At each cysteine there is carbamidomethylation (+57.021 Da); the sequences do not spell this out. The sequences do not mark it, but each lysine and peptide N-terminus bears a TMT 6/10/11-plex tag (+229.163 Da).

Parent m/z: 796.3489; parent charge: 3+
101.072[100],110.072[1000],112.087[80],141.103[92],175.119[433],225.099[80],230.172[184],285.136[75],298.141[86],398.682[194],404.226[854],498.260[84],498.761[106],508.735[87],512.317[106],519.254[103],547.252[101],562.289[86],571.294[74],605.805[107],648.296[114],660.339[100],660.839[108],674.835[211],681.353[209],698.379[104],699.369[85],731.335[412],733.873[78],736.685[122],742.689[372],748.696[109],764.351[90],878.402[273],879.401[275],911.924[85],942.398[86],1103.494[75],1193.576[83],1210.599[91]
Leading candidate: RGS(+79.97)GEPAEQSHFM(+15.99)EDGTAR
Posterior probability: 0.99
Formula: C91[13C]4H149N29[15N]O38PS
Calculated mass: 2386.0212 Da
Precursor mass error: +1.5 ppm
Backbone bonds with an ion: 7 of 18
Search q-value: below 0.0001
Organism: Mus musculus
Precursor neutral mass: 2386.025 Da
Order not fixed by the main ion series: R1-E5, P6-E8, Q9-H11, F12-M13, G16-A18
Peaks accounted for: y(1) (175.119) | y(4) (404.226) | y(5) (519.254) | y(6) (648.296) | y(8) (942.398) | b(5)^2 (398.682) | b(8)^2 (547.252) | y(7)-CH4SO (731.335) | y(8)-CH4SO (878.402) | b(3)-H3PO4 (512.317) | b(5)-H3PO4 (698.379) | b(8)-H3PO4^2 (498.260) | b(9)-H3PO4^2 (562.289) | b(10)-H3PO4 (1210.599) | b(10)-H3PO4^2 (605.805) | internal SH (225.099) | internal HF (285.136) | internal EPA (298.141) | immonium Q (101.072) | immonium H (110.072) | immonium R-NH3 (112.087) | tag ion (230.172) | b(8)-H3PO4^2 13C (498.761) | y(8)-CH4SO 13C (879.401)

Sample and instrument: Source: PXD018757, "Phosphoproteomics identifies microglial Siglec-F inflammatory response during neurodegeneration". The sample under study is from Mus musculus. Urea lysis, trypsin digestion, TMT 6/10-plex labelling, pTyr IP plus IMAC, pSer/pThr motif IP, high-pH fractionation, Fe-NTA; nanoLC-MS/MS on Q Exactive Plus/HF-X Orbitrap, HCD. Conditions of this sample: method: TMT labelled, phosphopeptide enrichment, LC-MS/MS. The enzyme used for digestion was trypsin. Ions fragmented via HCD.